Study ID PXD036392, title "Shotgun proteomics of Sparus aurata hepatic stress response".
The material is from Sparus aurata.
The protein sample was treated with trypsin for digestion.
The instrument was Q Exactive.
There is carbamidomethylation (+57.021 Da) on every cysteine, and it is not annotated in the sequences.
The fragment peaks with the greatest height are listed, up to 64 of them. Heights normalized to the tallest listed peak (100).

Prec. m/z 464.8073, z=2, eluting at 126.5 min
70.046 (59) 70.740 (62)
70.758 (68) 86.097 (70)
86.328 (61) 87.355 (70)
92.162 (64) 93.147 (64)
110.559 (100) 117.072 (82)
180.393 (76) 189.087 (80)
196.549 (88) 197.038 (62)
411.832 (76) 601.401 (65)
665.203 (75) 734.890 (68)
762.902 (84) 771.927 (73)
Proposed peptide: TIIEILVK, 0.60
Observed mass: 927.600 Da
Peak labels:
| m/z | ion |
|---|---|
| 86.097 | imm(L/I) |
| 601.401 | y5 |